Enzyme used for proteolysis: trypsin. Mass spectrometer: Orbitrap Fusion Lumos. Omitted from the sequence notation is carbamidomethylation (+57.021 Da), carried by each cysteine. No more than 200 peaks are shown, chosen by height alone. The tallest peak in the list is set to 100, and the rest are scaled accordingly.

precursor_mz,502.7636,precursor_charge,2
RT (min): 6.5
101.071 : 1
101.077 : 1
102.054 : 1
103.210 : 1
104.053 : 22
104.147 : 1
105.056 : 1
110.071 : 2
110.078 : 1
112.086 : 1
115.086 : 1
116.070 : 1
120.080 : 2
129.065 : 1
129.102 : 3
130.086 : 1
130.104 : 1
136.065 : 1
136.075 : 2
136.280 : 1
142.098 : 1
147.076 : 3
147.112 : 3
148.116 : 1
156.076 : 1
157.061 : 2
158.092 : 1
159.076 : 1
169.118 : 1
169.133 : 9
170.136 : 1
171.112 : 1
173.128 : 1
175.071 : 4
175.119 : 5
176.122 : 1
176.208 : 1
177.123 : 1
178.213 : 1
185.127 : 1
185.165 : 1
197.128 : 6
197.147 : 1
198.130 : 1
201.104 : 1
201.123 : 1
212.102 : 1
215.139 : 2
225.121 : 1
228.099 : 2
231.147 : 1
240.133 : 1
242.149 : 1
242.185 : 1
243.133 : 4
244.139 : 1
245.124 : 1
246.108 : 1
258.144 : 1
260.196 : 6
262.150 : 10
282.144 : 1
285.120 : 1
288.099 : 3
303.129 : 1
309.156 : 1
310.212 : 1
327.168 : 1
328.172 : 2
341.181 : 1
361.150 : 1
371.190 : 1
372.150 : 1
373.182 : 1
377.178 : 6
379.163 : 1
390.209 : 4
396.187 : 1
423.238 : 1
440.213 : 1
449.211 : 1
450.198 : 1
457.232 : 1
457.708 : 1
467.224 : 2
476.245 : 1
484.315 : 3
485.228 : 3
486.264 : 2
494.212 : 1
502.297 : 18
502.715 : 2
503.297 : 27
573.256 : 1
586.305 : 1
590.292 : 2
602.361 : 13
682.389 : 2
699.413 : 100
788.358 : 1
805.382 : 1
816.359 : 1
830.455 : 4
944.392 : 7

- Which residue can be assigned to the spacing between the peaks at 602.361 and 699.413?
  The peaks are 97.052 apart, matching proline (P) with residue mass 97.053.

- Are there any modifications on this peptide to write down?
  No reportable modification.

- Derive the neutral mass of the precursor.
  Using (m/z − 1.00728) × 2, the mass is 1003.513 Da.

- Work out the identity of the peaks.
  175.119 = y1, 262.150 = y2, 390.209 = y3, 602.361 = y5, 699.413 = y6, 830.455 = y7, 175.071 = b2, 158.092 = y1-NH3, 244.139 = y2-H2O, 245.124 = y2-NH3, 373.182 = y3-NH3, 486.264 = y4-NH3, 682.389 = y6-NH3, 157.061 = b2-H2O, 288.099 = b3-H2O, 147.076 = a2, 169.133 = int PV-CO, 197.128 = int PV, 242.149 = int IQ, 310.212 = int PVI, 101.071 = imm Q, 104.053 = imm M, 112.086 = imm R-NH3, 105.056 = imm M+i, 170.136 = int PV-CO+i, 176.122 = y1+i, 198.130 = int PV+i

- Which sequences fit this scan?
  SSMPVIQSR (99%)